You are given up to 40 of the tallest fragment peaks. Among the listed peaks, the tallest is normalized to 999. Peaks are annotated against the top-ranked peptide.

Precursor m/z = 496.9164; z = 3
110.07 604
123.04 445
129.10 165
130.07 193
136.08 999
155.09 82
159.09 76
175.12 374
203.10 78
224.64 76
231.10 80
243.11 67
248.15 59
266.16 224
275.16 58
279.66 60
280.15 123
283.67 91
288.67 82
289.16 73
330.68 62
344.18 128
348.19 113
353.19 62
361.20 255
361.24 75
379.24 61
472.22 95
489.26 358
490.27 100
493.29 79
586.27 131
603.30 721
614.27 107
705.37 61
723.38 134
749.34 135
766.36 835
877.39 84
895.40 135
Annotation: imm H at 110.07; imm Y at 136.08; imm W at 159.09; y1 at 175.12; int TE-CO at 203.10; int TE at 231.10; int NQ at 243.11; b2-H2O at 248.15; b2 at 266.16; b5-H2O^2 at 288.67; b5-NH3^2 at 289.16; y2-NH3 at 344.18; b6-H2O^2 at 353.19; y2 at 361.20; b3-H2O at 361.24; b3 at 379.24; y3-NH3 at 472.22; y3 at 489.26; b4 at 493.29; y4-NH3 at 586.27; y4 at 603.30; b6-H2O at 705.37; b6 at 723.38; y5-NH3 at 749.34; y5 at 766.36; y6-H2O at 877.39; y6 at 895.40
Top hit: HKLNTEYNQWR (confident, 99%)
Molecular formula: C66H97N21O19 | Mass error: +0.3 ppm | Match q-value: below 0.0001 | Order not shown by the fragments: H1-K2

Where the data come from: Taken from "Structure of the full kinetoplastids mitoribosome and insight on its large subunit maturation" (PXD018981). Organisms in this study: Leishmania tarentolae and Trypanosoma cruzi cruzi. Proteins were digested with trypsin. Mass spectrometer: Q Exactive.